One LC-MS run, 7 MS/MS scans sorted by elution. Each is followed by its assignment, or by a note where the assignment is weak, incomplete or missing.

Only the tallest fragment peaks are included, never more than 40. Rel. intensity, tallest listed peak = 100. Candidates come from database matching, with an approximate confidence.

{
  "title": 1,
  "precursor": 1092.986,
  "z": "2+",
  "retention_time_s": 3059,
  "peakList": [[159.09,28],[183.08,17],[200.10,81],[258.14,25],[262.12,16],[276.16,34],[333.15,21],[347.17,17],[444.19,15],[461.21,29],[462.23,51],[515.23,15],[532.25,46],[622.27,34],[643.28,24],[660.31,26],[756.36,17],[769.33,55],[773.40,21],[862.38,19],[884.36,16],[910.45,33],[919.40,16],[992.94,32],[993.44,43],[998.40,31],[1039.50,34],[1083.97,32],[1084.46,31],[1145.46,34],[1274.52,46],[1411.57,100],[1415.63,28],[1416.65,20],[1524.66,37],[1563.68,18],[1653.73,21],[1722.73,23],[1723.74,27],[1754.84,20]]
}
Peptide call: AQFNAQIHEFNDFC(cam)WEK selected as M+1 (0.99)
Bond coverage: 14 of 16
Observed mass: 2183.957 Da (M+1 peak)
Peak identities:
- y2, 276.16
- y3, 462.23
- y4, 622.27
- y5, 769.33
- y6, 884.36
- y7, 998.40
- y8, 1145.46
- y9, 1274.52
- y10, 1411.57
- y11, 1524.66
- y13, 1723.74
- y13(2+), 862.38
- y14(2+), 919.40
- y15(2+), 992.94
- b2, 200.10
- b3, 347.17
- b4, 461.21
- b5, 532.25
- b6, 660.31
- b7, 773.40
- b8, 910.45
- b9, 1039.50
- b12, 1415.63
- b14, 1722.73
- y2-H2O, 258.14
- b2-NH3, 183.08
- b4-NH3, 444.19
- b5-NH3, 515.23
- b6-NH3, 643.28
- b7-NH3, 756.36
- parent-NH3(2+), 1083.97
- internal-FN, 262.12
- internal-FNA, 333.15
- imm. W, 159.09
- y15(2+) isotope, 993.44

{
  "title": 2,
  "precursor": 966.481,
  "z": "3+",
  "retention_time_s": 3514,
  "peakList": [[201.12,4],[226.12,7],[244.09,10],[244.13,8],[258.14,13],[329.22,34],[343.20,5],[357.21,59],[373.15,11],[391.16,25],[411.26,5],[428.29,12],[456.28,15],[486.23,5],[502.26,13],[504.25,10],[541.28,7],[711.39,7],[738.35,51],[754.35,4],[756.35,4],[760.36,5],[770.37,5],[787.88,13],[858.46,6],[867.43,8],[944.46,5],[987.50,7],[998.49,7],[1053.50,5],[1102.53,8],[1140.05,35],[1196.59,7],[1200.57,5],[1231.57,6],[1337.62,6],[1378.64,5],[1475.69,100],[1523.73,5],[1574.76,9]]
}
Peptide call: ENFLLPMYHQVSVHFADLHDTPER selected as M+2 (0.90)
Bond coverage: 11 of 23
Observed mass: 2896.421 Da (M+2 peak)
Peak identities:
- y4, 502.26
- y6, 754.35
- y7, 867.43
- y9, 1053.50
- y10, 1200.57
- y11, 1337.62
- y13, 1523.73
- y16(2+), 944.46
- y20(2+), 1196.59
- b2, 244.09
- b3, 391.16
- b4, 504.25
- b3-H2O, 373.15
- b4-H2O, 486.23
- internal-PMYHQV, 756.35

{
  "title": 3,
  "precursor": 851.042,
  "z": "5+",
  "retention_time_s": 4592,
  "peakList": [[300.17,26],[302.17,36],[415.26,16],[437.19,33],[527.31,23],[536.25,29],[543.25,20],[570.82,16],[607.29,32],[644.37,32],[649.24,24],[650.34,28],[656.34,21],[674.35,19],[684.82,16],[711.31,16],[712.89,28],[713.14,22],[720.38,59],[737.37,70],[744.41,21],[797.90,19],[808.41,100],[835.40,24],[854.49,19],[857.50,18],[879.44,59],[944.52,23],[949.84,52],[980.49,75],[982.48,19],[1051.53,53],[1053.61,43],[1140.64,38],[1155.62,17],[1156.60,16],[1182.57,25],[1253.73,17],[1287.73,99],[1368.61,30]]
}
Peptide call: WISSSIPESAWGTPLAQQSSAAYHVNNLLSPVLFHEALK selected as M+2 (0.60)
Observed mass: 4250.174 Da (M+2 peak)
Peak identities:
- y6, 744.41
- y7, 857.50
- y9, 1053.61
- y9(2+), 527.31
- y10, 1140.64
- y10(2+), 570.82
- y11, 1253.73
- y21(2+), 1155.62
- y26(3+), 949.84
- b2, 300.17
- b6, 674.35
- b5-H2O, 543.25
- b6-H2O, 656.34

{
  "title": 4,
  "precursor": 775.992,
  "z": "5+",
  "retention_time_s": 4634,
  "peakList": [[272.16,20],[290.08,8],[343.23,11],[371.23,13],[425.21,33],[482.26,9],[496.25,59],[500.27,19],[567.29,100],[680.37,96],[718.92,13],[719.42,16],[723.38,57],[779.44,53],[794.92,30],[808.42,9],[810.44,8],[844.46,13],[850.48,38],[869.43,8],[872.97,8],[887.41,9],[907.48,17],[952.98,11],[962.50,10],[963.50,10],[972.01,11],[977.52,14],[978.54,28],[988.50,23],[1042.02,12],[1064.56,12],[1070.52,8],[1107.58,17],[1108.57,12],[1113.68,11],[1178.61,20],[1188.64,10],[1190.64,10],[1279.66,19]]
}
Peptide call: TLGVEPNVIVGHSVGEVGC(cam)AYADGTLTAEQAVLAAYSR selected as M+1 (0.99)
Bond coverage: 19 of 37
Observed mass: 3874.924 Da (M+1 peak)
Peak identities:
- y3, 425.21
- y4, 496.25
- y5, 567.29
- y6, 680.37
- y7, 779.44
- y8, 850.48
- y9, 978.54
- y10, 1107.58
- y11, 1178.61
- y12, 1279.66
- b3, 272.16
- b4, 371.23
- b5, 500.27
- b8, 810.44
- b16(2+), 794.92
- b17(2+), 844.46
- b18(2+), 872.97
- b19(2+), 952.98
- b20(2+), 988.50
- b5-H2O, 482.26
- a4, 343.23

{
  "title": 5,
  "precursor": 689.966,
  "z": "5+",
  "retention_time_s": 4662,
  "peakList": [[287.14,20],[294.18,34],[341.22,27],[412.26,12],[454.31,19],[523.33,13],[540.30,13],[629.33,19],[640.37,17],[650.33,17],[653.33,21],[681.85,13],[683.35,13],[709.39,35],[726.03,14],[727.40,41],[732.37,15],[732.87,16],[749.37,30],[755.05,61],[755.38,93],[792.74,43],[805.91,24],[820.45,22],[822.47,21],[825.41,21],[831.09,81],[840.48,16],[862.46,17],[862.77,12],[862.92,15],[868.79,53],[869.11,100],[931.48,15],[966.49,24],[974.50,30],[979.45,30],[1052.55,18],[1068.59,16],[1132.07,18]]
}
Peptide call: IGVAIADSILDLSEVSHLFTGPELGNHQHVFK selected as M+2 (0.99)
Bond coverage: 18 of 31
Observed mass: 3444.794 Da (M+2 peak)
Peak identities:
- y2, 294.18
- y8, 966.49
- y9(2+), 540.30
- y11(2+), 653.33
- y12(2+), 681.85
- y13(2+), 732.37
- y14(2+), 805.91
- y15(2+), 862.46
- y17(2+), 974.50
- y19(3+), 726.03
- y20(2+), 1132.07
- y20(3+), 755.05
- y21(3+), 792.74
- y22(3+), 831.09
- y23(3+), 868.79
- b4, 341.22
- b5, 454.31
- b7, 640.37
- b8, 727.40
- b9, 840.48
- b11, 1068.59
- b8-H2O, 709.39
- b9-H2O, 822.47
- y13(2+) isotope, 732.87
- y20(3+) isotope, 755.38

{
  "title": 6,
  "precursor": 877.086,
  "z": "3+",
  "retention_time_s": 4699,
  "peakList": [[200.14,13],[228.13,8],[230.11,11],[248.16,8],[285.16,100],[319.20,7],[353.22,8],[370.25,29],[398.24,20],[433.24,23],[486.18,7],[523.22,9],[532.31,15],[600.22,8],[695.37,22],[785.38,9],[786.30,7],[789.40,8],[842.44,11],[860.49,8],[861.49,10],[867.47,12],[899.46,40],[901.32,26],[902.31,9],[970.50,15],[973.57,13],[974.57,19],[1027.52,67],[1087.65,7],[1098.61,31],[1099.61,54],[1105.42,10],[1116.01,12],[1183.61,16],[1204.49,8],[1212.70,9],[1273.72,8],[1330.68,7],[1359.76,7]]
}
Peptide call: GLNIPGDSENWDFGVGAGFYVNATK selected as M+1 (0.99)
Bond coverage: 13 of 24
Observed mass: 2628.236 Da (M+1 peak)
Peak identities:
- y2, 248.16
- y3, 319.20
- y4, 433.24
- y5, 532.31
- y6, 695.37
- y7, 842.44
- y8, 899.46
- y9, 970.50
- y10, 1027.52
- y12, 1183.61
- y13, 1330.68
- y21(2+), 1116.01
- b3, 285.16
- b4, 398.24
- a4, 370.25
- internal-LN-CO, 200.14
- internal-LN, 228.13
- internal-PGDSE, 486.18
- internal-PGDSEN, 600.22

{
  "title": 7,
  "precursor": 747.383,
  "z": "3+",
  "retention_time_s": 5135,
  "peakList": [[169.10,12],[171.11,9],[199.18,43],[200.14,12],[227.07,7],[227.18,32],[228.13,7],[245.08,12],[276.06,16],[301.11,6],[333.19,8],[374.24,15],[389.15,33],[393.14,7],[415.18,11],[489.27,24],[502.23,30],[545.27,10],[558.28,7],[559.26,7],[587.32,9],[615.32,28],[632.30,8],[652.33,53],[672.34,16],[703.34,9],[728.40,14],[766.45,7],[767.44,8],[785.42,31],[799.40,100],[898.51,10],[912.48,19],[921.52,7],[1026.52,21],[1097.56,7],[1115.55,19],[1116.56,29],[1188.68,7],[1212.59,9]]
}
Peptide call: LIC(cam)DLLGLEDANIFYDNLK selected as M+1 (0.99)
Bond coverage: 14 of 18
Observed mass: 2239.127 Da (M+1 peak)
Peak identities:
- y3, 374.24
- y4, 489.27
- y5, 652.33
- y6, 799.40
- y7, 912.48
- y8, 1026.52
- y9, 1097.56
- y10, 1212.59
- b2, 227.18
- b4, 502.23
- b5, 615.32
- b6, 728.40
- b7, 785.42
- b8, 898.51
- a2, 199.18
- a5, 587.32
- internal-LG, 171.11
- internal-NI-CO, 200.14
- internal-ED-H2O, 227.07
- internal-NI, 228.13
- internal-ED, 245.08
- internal-C(cam)D, 276.06
- internal-DAN, 301.11
- internal-IC(cam)D, 389.15
- internal-YDN, 393.14
- internal-GLED, 415.18

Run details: The sample derives from Psylliodes chrysocephalus. Experimental condition: material: whole body, adult females (pool of 4). Digestion enzyme: trypsin. Instrument and fragmentation method: Q Exactive, HCD.